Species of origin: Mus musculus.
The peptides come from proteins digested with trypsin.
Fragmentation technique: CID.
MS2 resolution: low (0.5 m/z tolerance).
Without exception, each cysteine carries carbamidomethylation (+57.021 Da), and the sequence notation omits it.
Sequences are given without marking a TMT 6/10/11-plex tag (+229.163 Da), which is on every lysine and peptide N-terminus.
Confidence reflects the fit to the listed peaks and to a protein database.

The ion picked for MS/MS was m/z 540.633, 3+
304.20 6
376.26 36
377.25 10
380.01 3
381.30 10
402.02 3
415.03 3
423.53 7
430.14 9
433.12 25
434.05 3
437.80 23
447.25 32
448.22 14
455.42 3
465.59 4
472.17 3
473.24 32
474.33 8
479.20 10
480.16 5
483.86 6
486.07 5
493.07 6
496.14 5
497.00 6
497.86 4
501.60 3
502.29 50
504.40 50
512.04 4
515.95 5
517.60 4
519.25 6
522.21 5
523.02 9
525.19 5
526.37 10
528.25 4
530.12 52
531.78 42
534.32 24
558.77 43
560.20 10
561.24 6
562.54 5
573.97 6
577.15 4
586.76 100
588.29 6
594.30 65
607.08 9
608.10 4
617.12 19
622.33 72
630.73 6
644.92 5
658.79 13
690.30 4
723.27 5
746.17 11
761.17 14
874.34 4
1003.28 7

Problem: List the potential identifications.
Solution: AEFLALEIAEER
Estimated probability: 99%

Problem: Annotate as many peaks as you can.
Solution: 433.12 y3 +EER; 617.12 y5 +IA; 746.17 y6 +E; 465.59 y8++ +AL; 522.21 y9++ +L; 577.15 b3 +AEF; 690.30 b4 +L; 761.17 b5 +A; 381.30 b5++; 874.34 b6 +L; 437.80 b6++; 1003.28 b7 +E; 502.29 b7++; 558.77 b8++ +I; 594.30 b9++ +A; 658.79 b10++ +E; 723.27 b11++ +E; 415.03 y3-H2O; 486.07 y4-H2O; 402.02 a2; 430.14 b2 or y7++; 434.05 y3 isotope

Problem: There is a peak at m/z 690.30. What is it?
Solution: The signal at m/z 690.30 corresponds to b4, namely the first 4 residues (AEFL), charge 1+.

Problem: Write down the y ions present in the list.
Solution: y3, y5, y6, y8 and y9.

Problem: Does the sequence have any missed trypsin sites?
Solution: Count: 0.

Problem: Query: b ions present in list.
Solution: b3, b4, b5, b6, b7, b8, b9, b10 and b11.